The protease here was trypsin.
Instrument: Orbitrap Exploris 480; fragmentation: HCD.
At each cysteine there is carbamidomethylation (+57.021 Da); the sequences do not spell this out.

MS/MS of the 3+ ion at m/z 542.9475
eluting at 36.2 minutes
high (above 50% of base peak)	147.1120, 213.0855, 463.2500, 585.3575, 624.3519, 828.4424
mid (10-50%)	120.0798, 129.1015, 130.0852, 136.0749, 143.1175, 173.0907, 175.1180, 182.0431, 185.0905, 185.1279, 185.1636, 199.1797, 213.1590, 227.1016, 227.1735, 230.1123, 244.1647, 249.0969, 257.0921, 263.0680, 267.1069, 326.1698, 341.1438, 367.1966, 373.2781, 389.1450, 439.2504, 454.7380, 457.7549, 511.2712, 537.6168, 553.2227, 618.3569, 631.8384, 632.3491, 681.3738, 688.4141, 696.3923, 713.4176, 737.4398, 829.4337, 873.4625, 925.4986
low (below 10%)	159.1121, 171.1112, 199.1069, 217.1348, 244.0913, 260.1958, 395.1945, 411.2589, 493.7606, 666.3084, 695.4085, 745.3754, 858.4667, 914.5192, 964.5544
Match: DM(+15.99)TAVENLLIAQHR
Probability correct: 90%
Formula: C68H115N21O23S; Backbone bonds with an ion: 7 of 13; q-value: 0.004; Residues whose order the peaks leave open: D1-M2, A4-E6, N7-L8, A11-H13
Peak annotations:
  175.1180 y1 +R
  511.2712 y4 +AQH
  624.3519 y5 +I
  737.4398 y6 +L
  964.5544 y8 +NL
  632.3491 y11^2 +AVE
  263.0680 b2 +DM(+15.99)